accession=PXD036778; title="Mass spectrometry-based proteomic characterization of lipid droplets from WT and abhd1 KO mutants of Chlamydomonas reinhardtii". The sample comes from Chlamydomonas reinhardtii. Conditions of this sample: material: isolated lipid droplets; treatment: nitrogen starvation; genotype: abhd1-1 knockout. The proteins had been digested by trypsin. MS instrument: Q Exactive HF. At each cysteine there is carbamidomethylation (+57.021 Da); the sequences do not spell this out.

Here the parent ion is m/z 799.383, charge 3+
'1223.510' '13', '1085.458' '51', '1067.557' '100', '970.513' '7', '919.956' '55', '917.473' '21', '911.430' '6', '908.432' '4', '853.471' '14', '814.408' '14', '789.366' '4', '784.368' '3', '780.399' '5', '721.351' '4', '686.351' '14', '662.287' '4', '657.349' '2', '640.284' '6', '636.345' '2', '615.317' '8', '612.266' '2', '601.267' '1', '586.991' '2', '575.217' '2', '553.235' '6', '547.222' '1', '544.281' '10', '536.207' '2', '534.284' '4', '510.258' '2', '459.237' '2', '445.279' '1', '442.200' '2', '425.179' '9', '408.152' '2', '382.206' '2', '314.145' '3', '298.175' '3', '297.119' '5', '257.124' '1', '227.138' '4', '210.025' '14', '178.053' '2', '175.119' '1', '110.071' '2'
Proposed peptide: [Acetyl]-AIATEEHDNKQAEPVM[Oxidation]EQVAK [90%]
Calculated monoisotopic mass: 2395.1326 Da | Source protein: peptidylprolyl isomerase (CHLRE_02g092250v5, A0A2K3E1B6) | Organism: Chlamydomonas reinhardtii | Order not fixed by the main ion series: A1-I2, T4-E13, P14-V15, M16-E17, Q18-K21
Fragment ions: {"imm H": 110.07, "b2": 227.14, "b3": 298.18, "y4": 445.28, "y8++": 459.24, "b5-H2O": 510.26, "y6-CH4SO": 657.35, "y6": 721.35, "y8-CH4SO": 853.47, "y8": 917.47}